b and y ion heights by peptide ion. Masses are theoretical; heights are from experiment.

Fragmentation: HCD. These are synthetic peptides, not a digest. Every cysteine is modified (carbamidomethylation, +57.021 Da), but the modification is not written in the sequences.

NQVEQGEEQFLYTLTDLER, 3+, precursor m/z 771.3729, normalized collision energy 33
1) 175.119   100 (y1)
2) 243.109   35 (b2)
3) 304.162   13 (y2)
4) 417.246   12 (y3)
5) 532.273   10 (y4)
6) 599.278   10 (b5)
7) 633.320   25 (y5)
8) 746.404   17 (y6)
9) 847.452   30 (y7)
10) 1010.515   45 (y8)
11) 1123.599   11 (y9)

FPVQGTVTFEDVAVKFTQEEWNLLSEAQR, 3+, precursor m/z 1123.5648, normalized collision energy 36
1) 175.119   46 (y1)
2) 245.128   100 (b2)
3) 303.178   10 (y2)
4) 344.197   27 (b3)
5) 374.215   43 (y3)
6) 472.255   27 (b4)
7) 503.257   26 (y4)
8) 590.289   71 (y5)
9) 630.325   11 (b6)
10) 703.373   56 (y6)
11) 729.393   12 (b7)
12) 816.457   34 (y7)
13) 830.441   15 (b8)
14) 930.500   53 (y8)
15) 977.509   12 (b9)
16) 1116.580   84 (y9)
17) 1221.579   42 (b11)
18) 1245.622   64 (y10)
19) 1374.665   45 (y11)
20) 1502.723   37 (y12)
21) 1603.771   60 (y13)
22) 1750.839   47 (y14)
23) 1878.934   36 (y15)

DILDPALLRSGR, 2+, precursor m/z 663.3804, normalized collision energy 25
1) 229.118   2 (b2)
2) 435.269   100 (y8 2+)
3) 492.783   1 (y9 2+)
4) 549.325   1 (y10 2+)
5) 605.867   12 (y11 2+)
6) 869.532   1 (y8)

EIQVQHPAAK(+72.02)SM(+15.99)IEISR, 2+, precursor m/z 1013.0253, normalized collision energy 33
1) 175.119   14 (y1)
2) 243.134   9 (b2)
3) 262.151   9 (y2)
4) 371.193   78 (b3)
5) 375.235   14 (y3)
6) 470.261   30 (b4)
7) 504.278   9 (y4)
8) 598.320   15 (b5)
9) 645.840   8 (y11 2+)
10) 714.369   15 (y12 2+)
11) 735.378   41 (b6)
12) 851.429   9 (y7)
13) 1122.582   9 (y9)
14) 1193.620   10 (y10)
15) 1290.672   100 (y11)
16) 1427.731   17 (y12)
17) 1555.790   10 (y13)

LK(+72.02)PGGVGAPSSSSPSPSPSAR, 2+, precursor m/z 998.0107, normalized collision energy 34
1) 175.119   14 (y1)
2) 314.207   15 (b2)
3) 430.241   8 (y4)
4) 614.326   9 (y6)
5) 622.299   8 (y13 2+)
6) 798.410   19 (y8)
7) 841.411   34 (y19 2+)
8) 885.442   10 (y9)
9) 941.469   4 (y20 2+)
10) 972.474   6 (y10)
11) 1146.539   6 (y12)
12) 1243.591   100 (y13)
13) 1314.628   9 (y14)
14) 1371.650   39 (y15)
15) 1470.718   6 (y16)
16) 1527.740   5 (y17)
17) 1681.814   45 (y19)

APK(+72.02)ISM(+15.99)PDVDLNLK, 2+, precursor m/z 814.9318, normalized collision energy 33
1) 147.113   12 (y1)
2) 169.097   15 (b2)
3) 260.197   11 (y2)
4) 369.213   100 (b3)
5) 374.240   14 (y3)
6) 482.297   17 (b4)
7) 487.324   19 (y4)
8) 569.329   4 (b5)
9) 602.351   10 (y5)
10) 701.419   11 (y6)
11) 716.365   10 (b6)
12) 779.413   14 (y13 2+)
13) 816.446   2 (y7)
14) 913.499   45 (y8)
15) 1027.513   3 (b9)
16) 1060.534   3 (y9)
17) 1147.566   28 (y10)
18) 1260.650   16 (y11)
19) 1369.667   2 (b12)
20) 1460.766   3 (y12)

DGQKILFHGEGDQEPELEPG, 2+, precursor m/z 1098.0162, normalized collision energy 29
1) 173.092   63 (y2)
2) 301.114   8 (b3)
3) 302.135   10 (y3)
4) 542.293   14 (b5)
5) 641.314   24 (y6)
6) 655.377   17 (b6)
7) 777.863   50 (b14 2+)
8) 802.446   14 (b7)
9) 826.389   17 (b15 2+)
10) 890.910   66 (b16 2+)
11) 939.505   25 (b8)
12) 947.453   53 (b17 2+)
13) 947.963   24 (y17 2+)
14) 1011.974   100 (b18 2+)
15) 1125.569   10 (b10)
16) 1297.617   8 (b12)
17) 1425.676   7 (b13)
18) 1554.718   13 (b14)

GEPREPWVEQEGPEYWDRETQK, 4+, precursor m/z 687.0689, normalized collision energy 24
1) 147.113   2 (y1)
2) 187.071   31 (b2)
3) 275.171   1 (y2)
4) 284.124   1 (b3)
5) 331.185   2 (y5 2+)
6) 376.219   2 (y3)
7) 426.704   18 (b7 2+)
8) 440.225   2 (b4)
9) 451.214   3 (y10 3+)
10) 470.221   3 (y11 3+)
11) 476.238   42 (b8 2+)
12) 481.738   4 (y7 2+)
13) 540.759   21 (b9 2+)
14) 555.922   7 (y13 3+)
15) 563.270   5 (y8 2+)
16) 569.268   7 (b5)
17) 598.936   4 (y14 3+)
18) 604.788   14 (b10 2+)
19) 627.791   2 (y9 2+)
20) 631.959   5 (y15 3+)
21) 661.363   5 (y5)
22) 669.310   18 (b11 2+)
23) 676.318   32 (y10 2+)
24) 697.820   4 (b12 2+)
25) 704.828   98 (y11 2+)
26) 726.336   3 (y17 3+)
27) 769.350   62 (y12 2+)
28) 776.390   1 (y6)
29) 821.384   2 (y19 3+)
30) 824.368   8 (b20 3+)
31) 833.379   60 (y13 2+)
32) 852.400   40 (b7)
33) 853.735   88 (y20 3+)
34) 897.900   100 (y14 2+)
35) 947.434   21 (y15 2+)
36) 951.468   28 (b8)
37) 1080.511   10 (b9)
38) 1125.532   1 (y8)

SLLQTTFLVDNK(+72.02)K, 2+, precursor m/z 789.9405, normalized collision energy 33
1) 147.113   27 (y1)
2) 201.123   100 (b2)
3) 314.207   29 (b3)
4) 347.229   25 (y2)
5) 442.266   9 (b4)
6) 461.272   46 (y3)
7) 576.299   72 (y4)
8) 675.367   55 (y5)
9) 788.451   48 (y6)
10) 935.520   47 (y7)
11) 1036.567   43 (y8)
12) 1137.615   63 (y9)
13) 1265.674   18 (y10)
14) 1378.758   8 (y11)

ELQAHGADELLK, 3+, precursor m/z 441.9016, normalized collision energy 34
1) 147.113   100 (y1)
2) 187.144   3 (y3 2+)
3) 243.134   8 (b2)
4) 260.197   60 (y2)
5) 373.281   13 (y3)
6) 441.738   49 (y8 2+)
7) 477.256   9 (y9 2+)
8) 502.324   13 (y4)
9) 617.350   10 (y5)
10) 688.388   4 (y6)
11) 745.409   70 (y7)
12) 822.374   10 (b8)
13) 882.468   11 (y8)
14) 953.505   4 (y9)

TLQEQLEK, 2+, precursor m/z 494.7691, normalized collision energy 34
1) 147.113   27 (y1)
2) 215.139   32 (b2)
3) 259.153   1 (y4 2+)
4) 276.155   20 (y2)
5) 343.198   4 (b3)
6) 387.703   2 (y6 2+)
7) 389.239   25 (y3)
8) 444.245   3 (y7 2+)
9) 472.240   1 (b4)
10) 517.298   20 (y4)
11) 600.299   2 (b5)
12) 646.341   42 (y5)
13) 713.383   1 (b6)
14) 774.399   100 (y6)
15) 887.483   12 (y7)

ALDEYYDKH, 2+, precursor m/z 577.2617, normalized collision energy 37
1) 156.077   100 (y1)
2) 185.128   36 (b2)
3) 284.172   27 (y2)
4) 300.155   23 (b3)
5) 363.166   3 (y5 2+)
6) 399.199   19 (y3)
7) 429.198   2 (b4)
8) 485.201   3 (y7 2+)
9) 541.743   2 (y8 2+)
10) 562.262   23 (y4)
11) 725.325   19 (y5)
12) 854.368   9 (y6)
13) 969.395   25 (y7)